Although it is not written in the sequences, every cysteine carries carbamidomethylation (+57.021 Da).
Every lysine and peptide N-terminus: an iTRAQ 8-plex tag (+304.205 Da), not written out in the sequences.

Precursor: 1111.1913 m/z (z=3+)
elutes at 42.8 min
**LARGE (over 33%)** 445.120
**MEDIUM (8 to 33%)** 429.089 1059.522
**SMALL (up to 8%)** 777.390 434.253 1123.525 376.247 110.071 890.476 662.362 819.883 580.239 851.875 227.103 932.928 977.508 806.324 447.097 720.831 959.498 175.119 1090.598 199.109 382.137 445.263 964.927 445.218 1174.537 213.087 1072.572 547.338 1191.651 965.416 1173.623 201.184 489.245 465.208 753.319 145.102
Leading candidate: ELDDISLTPDPEPTHEDPNYLM[Oxidation]ANER
Chance of being right: 99%
Modified residues: oxidation on M22
Formula: C135[13C]7H219N36[15N]O53S
Monoisotopic mass: 3330.5505 Da
Intensity explained: 34%
Cleavages seen: 13 of 25
Neutral mass: 3330.552 Da
Stretches of unproven order: P9-D10, P11-E12, P13-D17, P18-M22, A23-E25
Peaks accounted for: 110.071 Imm-H, 175.119 y1+, 382.137 int. HED, 434.253 b1+, 465.208 int. EPTH, 489.245 y4+, 547.338 b2+, 580.239 int. PTHED, 662.362 b3+, 777.390 b4+, 819.883 y14-CH4SO++, 851.875 y14++, 890.476 b5+, 932.928 y16-CH4SO++, 959.498 b6-H2O+, 964.927 y16++, 965.416 y16++ M+1, 977.508 b6+, 1059.522 y9-CH4SO+, 1072.572 b7-H2O+, 1090.598 b7+, 1123.525 y9+, 1173.623 b8-H2O+, 1174.537 y10-CH4SO+, 1191.651 b8+

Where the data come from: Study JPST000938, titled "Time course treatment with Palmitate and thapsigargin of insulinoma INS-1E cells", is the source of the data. The sample material stems from Rattus rattus. Recorded for this sample: material: INS-1E insulinoma cells; strain: INS-1E. Protein digestion was performed with trypsin. Acquisition details: instrument LTQ Orbitrap Velos, fragmentation HCD.